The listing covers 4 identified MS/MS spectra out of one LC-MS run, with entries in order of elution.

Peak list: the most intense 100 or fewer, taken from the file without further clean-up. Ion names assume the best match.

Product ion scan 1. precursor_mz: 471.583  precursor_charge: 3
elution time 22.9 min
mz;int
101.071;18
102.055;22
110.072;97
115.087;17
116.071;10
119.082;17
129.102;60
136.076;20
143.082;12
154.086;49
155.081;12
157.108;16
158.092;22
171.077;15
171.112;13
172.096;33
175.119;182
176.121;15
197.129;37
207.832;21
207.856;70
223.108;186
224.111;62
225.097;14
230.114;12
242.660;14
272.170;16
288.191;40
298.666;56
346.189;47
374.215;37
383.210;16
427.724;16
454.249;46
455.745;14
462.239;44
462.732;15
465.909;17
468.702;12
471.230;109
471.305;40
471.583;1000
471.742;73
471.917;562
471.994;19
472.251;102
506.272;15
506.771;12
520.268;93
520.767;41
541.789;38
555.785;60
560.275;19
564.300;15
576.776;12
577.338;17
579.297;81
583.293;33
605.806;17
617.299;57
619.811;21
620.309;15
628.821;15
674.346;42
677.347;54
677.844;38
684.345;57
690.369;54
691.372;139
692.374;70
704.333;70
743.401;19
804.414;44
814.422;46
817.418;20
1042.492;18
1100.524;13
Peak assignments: y1 +R (175.119), y3 +AQ (374.215), y5 +GE (560.275), y6 +G (617.299), y7 +S (704.333), y8 +L (817.418), y11 +PGE (1100.524), y12^2+ +R (628.821), b2^2+ +RR (157.108), b5^2+ +PGE (298.666), b9^2+ (455.745), b10^2+ +E (520.268), b11^2+ +A (555.785), b12^2+ +Q (619.811), y1-NH3 (158.092), b5-NH3 (579.297), p-NH3^3+ (465.909), p^3+ (471.583), imm. Q (101.071), imm. E (102.055), y1 iso1 (176.121), p^3+ iso1 (471.917), p^3+ iso2 (472.251), b10^2+ iso1 (520.767), b12^2+ iso1 (620.309)
Putative peptide: RRPGELSGGEAQR
Probability: 99%
Matched intensity: 56%
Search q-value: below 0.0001

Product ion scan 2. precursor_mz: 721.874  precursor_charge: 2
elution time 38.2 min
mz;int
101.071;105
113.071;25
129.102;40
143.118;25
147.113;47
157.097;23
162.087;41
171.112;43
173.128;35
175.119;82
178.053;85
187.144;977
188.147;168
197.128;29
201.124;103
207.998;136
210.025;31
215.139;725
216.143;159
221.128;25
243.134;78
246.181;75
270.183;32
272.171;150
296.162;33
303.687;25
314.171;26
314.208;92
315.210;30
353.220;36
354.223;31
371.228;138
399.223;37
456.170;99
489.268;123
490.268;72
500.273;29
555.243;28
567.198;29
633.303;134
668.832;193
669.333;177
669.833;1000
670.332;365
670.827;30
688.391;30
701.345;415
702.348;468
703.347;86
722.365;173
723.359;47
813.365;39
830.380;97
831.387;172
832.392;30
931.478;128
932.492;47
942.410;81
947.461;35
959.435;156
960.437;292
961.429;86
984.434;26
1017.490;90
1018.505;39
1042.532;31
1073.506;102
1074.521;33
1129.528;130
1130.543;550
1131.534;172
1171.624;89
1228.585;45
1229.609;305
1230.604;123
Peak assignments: y1 +K (147.113), y2 +V (246.181), y5 +GGE (489.268), y7 +PD (701.345), y8 +E (830.380), y9 +E (959.435), y11 +GL (1129.528), y12 +V (1228.585), b2 +TI (215.139), b3 +V (314.208), b4 +G (371.228), y1-H2O (129.102), y8-NH3 (813.365), y9-NH3 (942.410), b2-H2O (197.128), b4-H2O (353.220), a2 (187.144), internal IVG (270.183), internal VGLE (399.223), internal PDGGE (456.170), internal PDGGEV (555.243), a2 iso1 (188.147), b2 iso1 (216.143), b3 iso1 (315.210), y5 iso1 (490.268)
Putative peptide: TIVGLEEPDGGEVK
Probability: 99%
Matched intensity: 38%
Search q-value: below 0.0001

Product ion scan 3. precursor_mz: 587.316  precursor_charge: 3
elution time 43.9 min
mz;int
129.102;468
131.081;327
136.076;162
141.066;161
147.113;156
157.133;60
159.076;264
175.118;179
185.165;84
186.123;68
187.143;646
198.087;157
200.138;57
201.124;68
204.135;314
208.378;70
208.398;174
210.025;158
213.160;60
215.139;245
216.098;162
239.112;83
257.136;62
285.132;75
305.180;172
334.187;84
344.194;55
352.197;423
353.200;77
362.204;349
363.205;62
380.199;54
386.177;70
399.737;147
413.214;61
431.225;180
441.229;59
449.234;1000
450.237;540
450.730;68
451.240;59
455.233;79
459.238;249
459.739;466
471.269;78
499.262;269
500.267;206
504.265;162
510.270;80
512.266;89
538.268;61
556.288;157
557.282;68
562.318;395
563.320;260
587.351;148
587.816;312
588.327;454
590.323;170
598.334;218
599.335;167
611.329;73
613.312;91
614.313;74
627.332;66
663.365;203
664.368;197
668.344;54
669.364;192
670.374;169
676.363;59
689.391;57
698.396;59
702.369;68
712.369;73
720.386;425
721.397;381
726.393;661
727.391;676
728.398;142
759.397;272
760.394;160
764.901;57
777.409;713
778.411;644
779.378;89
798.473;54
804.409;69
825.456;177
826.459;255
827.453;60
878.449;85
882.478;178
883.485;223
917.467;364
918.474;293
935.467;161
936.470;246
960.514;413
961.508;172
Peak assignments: y1 +K (147.113), y2 +G (204.135), y3 +T (305.180), y4 +G (362.204), y5 +S (449.234), y6 +I (562.318), y7 +T (663.365), y8 +G (720.386), y9 +G (777.409), y10 +T (878.449), y11 +G (935.467), b2 +IT (215.139), b3 +H (352.197), b4 +F (499.262), b5 +V (598.334), b6 +A (669.364), b7 +G (726.393), b8 +V (825.456), b9 +G (882.478), y1-H2O (129.102), y2-H2O (186.123), y4-H2O (344.194), y5-H2O (431.225), y8-H2O (702.369), y9-H2O (759.397), y9-H2O^2+ (380.199), y11-H2O (917.467), y11-H2O^2+ (459.238), b3-H2O (334.187), a2 (187.143), a4 (471.269), a7 (698.396), internal GT-CO (131.081), internal GT-H2O (141.066), internal GT (159.076), internal GTG-H2O (198.087), internal IS (201.124), internal GTG (216.098), internal TH (239.112), internal HF (285.132), b3 iso1 (353.200), y4 iso1 (363.205), y5 iso1 (450.237), y5 iso2 (451.240), y6 iso1 (563.320), b5 iso1 (599.335), y9-H2O iso1 (760.394), y9 iso1 (778.411), y11-H2O iso1 (918.474)
Putative peptide: ITHFVAGVGTGGTISGTGK
Probability: 99%
Matched intensity: 62%
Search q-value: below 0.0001

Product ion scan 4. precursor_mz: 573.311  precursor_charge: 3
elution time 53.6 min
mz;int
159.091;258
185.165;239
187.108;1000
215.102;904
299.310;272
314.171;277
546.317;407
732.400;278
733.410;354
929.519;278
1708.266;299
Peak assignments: y6 (546.317), y7 +W (732.400), b2 +DV (215.102), b3 +V (314.171), a2 (187.108), imm. W (159.091)
Putative peptide: DVVIAYEPVWAIGTGK
Probability: 90%
Matched intensity: 68%
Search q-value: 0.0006

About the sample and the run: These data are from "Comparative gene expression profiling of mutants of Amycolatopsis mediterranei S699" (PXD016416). The sample material stems from Amycolatopsis mediterranei S699. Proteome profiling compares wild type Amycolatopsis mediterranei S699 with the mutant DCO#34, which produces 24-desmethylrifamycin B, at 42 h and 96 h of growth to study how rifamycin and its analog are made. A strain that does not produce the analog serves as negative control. Cells lysed in SDS/DTT buffer with heat-freeze cycles and bead beating, acetone/TCA precipitation, trypsin digestion (in-solution or in-gel), nanoLC C18 reversed-phase with data-dependent MS/MS on an Orbitrap. Proteolysis: trypsin. Acquisition was done on Q Exactive.